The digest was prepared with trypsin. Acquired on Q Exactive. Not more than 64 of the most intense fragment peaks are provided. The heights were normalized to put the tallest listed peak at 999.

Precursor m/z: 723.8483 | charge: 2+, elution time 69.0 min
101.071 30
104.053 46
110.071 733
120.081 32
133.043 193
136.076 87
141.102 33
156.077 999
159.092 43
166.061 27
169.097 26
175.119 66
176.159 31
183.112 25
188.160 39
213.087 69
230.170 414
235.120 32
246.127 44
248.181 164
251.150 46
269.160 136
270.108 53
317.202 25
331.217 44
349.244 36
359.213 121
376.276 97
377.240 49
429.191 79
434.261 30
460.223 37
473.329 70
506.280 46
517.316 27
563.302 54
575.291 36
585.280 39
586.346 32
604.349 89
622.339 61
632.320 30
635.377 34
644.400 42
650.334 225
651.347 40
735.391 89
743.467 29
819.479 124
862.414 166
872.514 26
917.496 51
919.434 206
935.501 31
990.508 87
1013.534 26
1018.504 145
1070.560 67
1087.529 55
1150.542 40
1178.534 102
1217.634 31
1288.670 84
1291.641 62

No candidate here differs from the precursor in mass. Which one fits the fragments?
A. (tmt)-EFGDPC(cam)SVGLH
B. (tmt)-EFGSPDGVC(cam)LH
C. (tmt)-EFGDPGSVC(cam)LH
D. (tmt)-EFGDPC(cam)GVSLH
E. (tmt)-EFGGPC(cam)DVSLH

Option B.

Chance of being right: 0.99
Peak assignments:
y1+	156.077
imm(H)	110.071
tag ion	230.170
b4+	650.334
b7+	919.434
imm(C(cam))	133.043
b6+	862.414
b8+	1018.504
y2+	269.160
b1+	359.213
b9+	1178.534
a8+	990.508
y3+	429.191
int. PD	213.087
a4+	622.339
b3+	563.302
int. PDG	270.108
b2+	506.280
y2-H2O+	251.150
a1+	331.217
a9+	1150.542
y5+	585.280
imm(F)	120.081
b4-H2O+	632.320